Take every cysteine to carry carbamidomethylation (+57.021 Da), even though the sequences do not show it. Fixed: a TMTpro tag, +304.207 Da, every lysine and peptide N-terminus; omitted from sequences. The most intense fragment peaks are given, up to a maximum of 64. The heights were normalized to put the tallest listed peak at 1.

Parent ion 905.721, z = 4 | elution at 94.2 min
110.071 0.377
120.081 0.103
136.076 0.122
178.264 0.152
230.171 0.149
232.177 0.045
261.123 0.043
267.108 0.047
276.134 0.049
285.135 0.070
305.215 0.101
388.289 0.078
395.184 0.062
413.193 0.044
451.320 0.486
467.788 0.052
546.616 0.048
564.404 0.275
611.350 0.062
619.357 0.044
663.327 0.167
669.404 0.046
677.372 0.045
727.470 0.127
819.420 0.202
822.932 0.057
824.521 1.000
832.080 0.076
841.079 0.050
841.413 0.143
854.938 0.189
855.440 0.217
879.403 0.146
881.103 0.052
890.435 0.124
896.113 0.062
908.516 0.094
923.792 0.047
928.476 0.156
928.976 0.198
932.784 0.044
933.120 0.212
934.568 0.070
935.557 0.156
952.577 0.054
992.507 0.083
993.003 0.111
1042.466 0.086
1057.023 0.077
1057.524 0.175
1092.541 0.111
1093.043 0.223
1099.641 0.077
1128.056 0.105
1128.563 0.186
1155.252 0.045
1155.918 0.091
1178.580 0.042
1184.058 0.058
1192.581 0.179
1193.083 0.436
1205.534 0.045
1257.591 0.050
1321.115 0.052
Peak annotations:
ion	m/z
y1+	451.320
y2+	564.404
y3+	727.470
y4+	824.521
y5+	952.577
y6+	1099.641
b3+	663.327
b5+	879.403
b6+	1042.466
b7+	1205.534
b8++	819.420
b9++	854.938
b10++	928.476
b11++	992.507
b12++	1057.023
b13++	1092.541
b14++	1128.056
b15++	1192.581
b16+++	841.079
b18+++	932.784
y5-NH3+	935.557
b15-NH3++	1184.058
int PY	261.123
int EH	267.108
int FQ	276.134
int HF	285.135
int HFQ	413.193
H immonium	110.071
F immonium	120.081
Y immonium	136.076
tag ion	305.215
b16+++ 13C	841.413
b9++ 13C	855.440
b10++ 13C	928.976
b11++ 13C	993.003
b12++ 13C	1057.524
b13++ 13C	1093.043
b14++ 13C	1128.563
b15++ 13C	1193.083
Rank 1: NEDSEYYKAFQEAAEHFQPYIK
Confidence: 0.99
Modified residues: only the fixed ones | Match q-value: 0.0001 | Taxon: Mus musculus | Measured neutral mass: 3618.855 Da

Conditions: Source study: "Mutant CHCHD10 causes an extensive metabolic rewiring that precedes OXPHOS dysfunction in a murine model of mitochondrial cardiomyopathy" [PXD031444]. The sample was sourced from Mus musculus. Experimental condition: material: heart. Protein cleavage by trypsin. For these measurements the instrument was Orbitrap Fusion Lumos and fragmentation was done by HCD.